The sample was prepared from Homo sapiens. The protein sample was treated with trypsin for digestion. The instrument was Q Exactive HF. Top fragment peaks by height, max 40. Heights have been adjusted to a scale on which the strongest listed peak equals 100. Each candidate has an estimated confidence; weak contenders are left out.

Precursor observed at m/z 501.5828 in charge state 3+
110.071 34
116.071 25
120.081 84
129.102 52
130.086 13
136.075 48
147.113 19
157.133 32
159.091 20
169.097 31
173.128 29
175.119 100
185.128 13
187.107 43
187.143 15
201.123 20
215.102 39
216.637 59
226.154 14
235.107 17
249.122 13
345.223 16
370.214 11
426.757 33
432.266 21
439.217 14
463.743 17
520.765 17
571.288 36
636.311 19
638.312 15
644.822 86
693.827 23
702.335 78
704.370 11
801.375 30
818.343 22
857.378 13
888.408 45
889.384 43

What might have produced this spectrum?
VDFTNHLEDTRR, high

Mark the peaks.
immonium H = 110.071, immonium F = 120.081, y1 = 175.119, a2 = 187.107, b2 = 215.102, y3^2 = 216.637, int(FT) = 249.122, y3 = 432.266, y7^2 = 463.743, y8^2 = 520.765, y9^2 = 571.288, y10-NH3^2 = 636.311, y10^2 = 644.822, y11-NH3^2 = 693.827, y11^2 = 702.335